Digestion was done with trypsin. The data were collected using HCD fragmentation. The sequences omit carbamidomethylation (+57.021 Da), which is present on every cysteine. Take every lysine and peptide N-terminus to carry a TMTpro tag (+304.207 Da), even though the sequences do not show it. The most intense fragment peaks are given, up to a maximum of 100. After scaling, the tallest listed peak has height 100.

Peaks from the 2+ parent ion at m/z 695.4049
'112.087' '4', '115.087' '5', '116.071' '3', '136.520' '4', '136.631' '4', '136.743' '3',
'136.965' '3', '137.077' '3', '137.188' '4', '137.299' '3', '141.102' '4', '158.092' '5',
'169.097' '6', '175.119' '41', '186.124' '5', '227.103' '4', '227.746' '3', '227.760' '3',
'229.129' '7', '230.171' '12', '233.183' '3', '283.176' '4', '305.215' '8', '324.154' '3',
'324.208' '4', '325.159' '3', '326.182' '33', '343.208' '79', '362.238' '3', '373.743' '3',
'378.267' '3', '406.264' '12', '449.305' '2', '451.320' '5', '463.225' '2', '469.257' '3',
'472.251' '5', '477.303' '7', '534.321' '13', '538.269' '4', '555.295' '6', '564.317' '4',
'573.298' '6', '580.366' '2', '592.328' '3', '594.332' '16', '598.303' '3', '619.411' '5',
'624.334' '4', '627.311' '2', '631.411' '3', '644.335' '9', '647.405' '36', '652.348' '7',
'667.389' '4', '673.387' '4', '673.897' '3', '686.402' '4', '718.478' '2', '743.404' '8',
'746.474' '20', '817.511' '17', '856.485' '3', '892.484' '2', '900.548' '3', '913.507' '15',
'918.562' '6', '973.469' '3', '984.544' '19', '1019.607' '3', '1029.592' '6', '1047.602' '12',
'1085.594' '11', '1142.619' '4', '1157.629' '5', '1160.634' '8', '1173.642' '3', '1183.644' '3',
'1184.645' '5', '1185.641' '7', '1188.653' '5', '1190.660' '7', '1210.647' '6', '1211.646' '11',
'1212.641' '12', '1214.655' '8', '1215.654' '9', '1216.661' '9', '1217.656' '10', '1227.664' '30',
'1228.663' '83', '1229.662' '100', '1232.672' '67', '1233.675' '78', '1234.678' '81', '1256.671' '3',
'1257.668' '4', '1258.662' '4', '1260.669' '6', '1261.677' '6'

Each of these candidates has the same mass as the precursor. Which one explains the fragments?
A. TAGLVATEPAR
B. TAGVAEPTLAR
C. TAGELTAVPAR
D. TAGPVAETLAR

A, TAGLVATEPAR.

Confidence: 0.99
Fragment annotation:
112.087 immonium R-NH3
158.092 y1-NH3
175.119 y1
229.129 y2-NH3
305.215 whole tag
326.182 y3-NH3
343.208 y3
378.267 a1
406.264 b1
449.305 a2
472.251 y4
477.303 b2
534.321 b3
573.298 y5
619.411 a4
627.311 y6-NH3
644.335 y6
647.405 b4
686.402 precursor-H2O++
718.478 a5
743.404 y7
746.474 b5
817.511 b6
856.485 y8
900.548 b7-H2O
913.507 y9
918.562 b7
984.544 y10
1019.607 a8
1029.592 b8-H2O
1047.602 b8